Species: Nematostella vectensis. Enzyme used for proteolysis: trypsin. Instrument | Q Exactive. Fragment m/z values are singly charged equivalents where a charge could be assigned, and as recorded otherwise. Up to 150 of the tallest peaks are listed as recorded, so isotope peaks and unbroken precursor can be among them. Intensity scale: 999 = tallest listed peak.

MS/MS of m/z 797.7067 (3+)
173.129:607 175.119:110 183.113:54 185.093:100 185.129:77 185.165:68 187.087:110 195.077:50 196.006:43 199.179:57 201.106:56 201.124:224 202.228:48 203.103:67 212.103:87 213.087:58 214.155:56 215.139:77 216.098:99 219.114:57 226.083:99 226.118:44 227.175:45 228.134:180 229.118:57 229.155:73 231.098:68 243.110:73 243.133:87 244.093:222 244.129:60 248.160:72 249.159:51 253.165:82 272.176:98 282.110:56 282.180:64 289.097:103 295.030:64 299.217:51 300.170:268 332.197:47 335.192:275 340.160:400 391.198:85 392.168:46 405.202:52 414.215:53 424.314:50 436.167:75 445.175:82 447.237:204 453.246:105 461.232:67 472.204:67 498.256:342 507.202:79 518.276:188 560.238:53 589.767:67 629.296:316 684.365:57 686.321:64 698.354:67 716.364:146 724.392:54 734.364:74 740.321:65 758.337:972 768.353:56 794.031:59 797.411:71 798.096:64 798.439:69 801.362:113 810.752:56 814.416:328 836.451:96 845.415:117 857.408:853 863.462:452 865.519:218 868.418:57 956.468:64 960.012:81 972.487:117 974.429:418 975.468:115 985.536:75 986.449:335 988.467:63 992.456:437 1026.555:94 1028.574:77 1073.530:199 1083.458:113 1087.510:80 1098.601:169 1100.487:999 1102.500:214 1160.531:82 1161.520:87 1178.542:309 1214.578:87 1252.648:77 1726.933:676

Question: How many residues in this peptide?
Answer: 19 amino acid residues.

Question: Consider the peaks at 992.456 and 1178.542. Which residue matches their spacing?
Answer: Delta = 186.086; match: tryptophan (W) (residue mass 186.079).

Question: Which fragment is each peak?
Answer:
mz,ion
248.160,y2
335.192,y3
498.256,y4
629.296,y5
758.337,y6
857.408,y7
986.449,y8
1100.487,y9
231.098,b2
734.364,b6
992.456,b8
1178.542,b9
589.767,b9++
740.321,y6-H2O
1083.458,y9-NH3
213.087,b2-H2O
716.364,b6-H2O
845.415,b7-H2O
1160.531,b9-H2O
1161.520,b9-NH3
203.103,a2
201.124,int(EV-CO)
215.139,int(LE-CO)
216.098,int(NE-CO)
226.083,int(NE-H2O)
228.134,int(LN)
229.118,int(EV)
243.133,int(LE)
244.093,int(NE)
244.129,int(DK)
272.176,int(WL-CO)
300.170,int(WL)
391.198,int(FDK)
414.215,int(WLN)
445.175,int(EEW)
472.204,int(NEVE)

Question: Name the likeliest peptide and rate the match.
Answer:
1. ETFDKLEEWLNEVEMYSTK: confident

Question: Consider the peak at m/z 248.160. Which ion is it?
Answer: For m/z 248.160, the assignment is y2: the last 2 residues (TK), charge 1+.

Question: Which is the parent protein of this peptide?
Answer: small monomeric GTPase (NEMVEDRAFT_v1g184492, A7S1E6), residues 94 to 112.